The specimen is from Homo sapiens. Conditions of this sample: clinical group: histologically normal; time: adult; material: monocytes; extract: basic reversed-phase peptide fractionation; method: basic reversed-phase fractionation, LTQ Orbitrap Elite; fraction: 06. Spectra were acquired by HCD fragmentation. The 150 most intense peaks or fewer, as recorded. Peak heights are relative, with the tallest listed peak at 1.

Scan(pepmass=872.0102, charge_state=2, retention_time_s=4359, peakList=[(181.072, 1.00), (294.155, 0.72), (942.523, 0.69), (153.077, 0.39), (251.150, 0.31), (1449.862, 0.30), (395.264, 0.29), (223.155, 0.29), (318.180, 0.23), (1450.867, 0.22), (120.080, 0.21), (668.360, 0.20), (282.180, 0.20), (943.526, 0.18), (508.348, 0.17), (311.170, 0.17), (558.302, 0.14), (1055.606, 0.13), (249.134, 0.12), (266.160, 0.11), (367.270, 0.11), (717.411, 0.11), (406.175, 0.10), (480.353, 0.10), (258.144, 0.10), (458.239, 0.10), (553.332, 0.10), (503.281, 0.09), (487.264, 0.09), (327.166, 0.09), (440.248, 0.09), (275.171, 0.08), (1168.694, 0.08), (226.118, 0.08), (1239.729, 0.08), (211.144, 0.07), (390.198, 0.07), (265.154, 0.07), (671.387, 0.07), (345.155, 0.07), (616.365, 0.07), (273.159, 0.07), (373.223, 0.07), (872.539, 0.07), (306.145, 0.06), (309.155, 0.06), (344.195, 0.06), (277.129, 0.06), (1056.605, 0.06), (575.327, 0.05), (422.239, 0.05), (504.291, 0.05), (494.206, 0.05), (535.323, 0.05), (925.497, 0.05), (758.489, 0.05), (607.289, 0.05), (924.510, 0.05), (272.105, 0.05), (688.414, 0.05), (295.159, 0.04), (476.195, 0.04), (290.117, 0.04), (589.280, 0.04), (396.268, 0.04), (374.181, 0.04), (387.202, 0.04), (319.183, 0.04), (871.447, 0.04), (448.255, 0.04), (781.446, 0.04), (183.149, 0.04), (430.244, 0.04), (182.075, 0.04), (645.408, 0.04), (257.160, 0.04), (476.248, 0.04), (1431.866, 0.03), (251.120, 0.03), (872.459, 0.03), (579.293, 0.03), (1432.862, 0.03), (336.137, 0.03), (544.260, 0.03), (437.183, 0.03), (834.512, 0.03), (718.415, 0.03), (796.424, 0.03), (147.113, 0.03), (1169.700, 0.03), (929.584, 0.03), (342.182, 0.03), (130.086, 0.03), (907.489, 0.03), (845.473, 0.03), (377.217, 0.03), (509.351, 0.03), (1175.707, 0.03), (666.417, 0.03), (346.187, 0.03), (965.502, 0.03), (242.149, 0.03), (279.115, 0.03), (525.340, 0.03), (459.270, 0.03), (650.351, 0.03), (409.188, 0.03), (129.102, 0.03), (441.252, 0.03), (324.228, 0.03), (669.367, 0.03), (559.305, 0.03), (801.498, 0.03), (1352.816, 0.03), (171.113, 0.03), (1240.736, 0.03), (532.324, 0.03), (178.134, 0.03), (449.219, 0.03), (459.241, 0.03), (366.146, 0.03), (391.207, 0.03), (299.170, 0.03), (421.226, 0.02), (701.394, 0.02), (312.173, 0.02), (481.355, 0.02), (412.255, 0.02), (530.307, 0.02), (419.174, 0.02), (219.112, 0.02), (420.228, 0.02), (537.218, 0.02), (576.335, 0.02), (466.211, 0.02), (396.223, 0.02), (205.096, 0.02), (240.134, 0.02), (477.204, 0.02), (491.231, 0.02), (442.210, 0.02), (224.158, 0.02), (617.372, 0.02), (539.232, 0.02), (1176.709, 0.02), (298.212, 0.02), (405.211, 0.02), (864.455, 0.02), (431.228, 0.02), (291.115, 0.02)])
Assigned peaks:
* 181.072 = b1
* 294.155 = b2
* 942.523 = y8
* 153.077 = a1
* 1449.862 = y13
* 395.264 = int LPLA
* 1450.867 = y13 iso1
* 668.360 = int PQTLLD
* 282.180 = int PLA
* 943.526 = y8 iso1
* 508.348 = int PLALL
* 1055.606 = y9
* 266.160 = a2
* 717.411 = y6
* 258.144 = y2-17
* 553.332 = int PQTLL
* 503.281 = y4
* 327.166 = int PQT
* 440.248 = int LPQT
* 275.171 = y2
* 1168.694 = y10
* 226.118 = int PQ
* 1239.729 = y11
* 211.144 = int LP
* 390.198 = y3
* 616.365 = y5
* 309.155 = int PQT-18
* 1056.605 = y9 iso1
* 575.327 = b5
* 504.291 = b4
* 925.497 = y8-17
* 924.510 = y8-18
* 688.414 = b6
* 295.159 = b2 iso1
* 396.268 = int LPLA iso1
* 183.149 = int LP-28
* 182.075 = b1 iso1
* 257.160 = y2-18
* 1431.866 = y13-18
* 1432.862 = y13-18 iso1
* 718.415 = y6 iso1
* 147.113 = y1
* 1169.700 = y10 iso1
* 130.086 = y1-17
* 845.473 = y7
* 509.351 = int PLALL iso1
* 129.102 = y1-18
* 441.252 = int LPQT iso1
* 324.228 = int LPL
* 669.367 = int PQTLLD iso1
* 801.498 = b7
* 1352.816 = y12
* 1240.736 = y11 iso1
* 391.207 = b3
* 576.335 = b5 iso1
* 617.372 = y5 iso1
* 298.212 = int LAL
Candidates:
- [Carbamyl]-HLPLALLPQTLLDQK	near certain
Formula: C80H135N21O22
Theoretical neutral mass: 1742.0091 Da
Share of listed intensity explained: 59%
Measured neutral mass: 1742.006 Da
Order taken from the database: none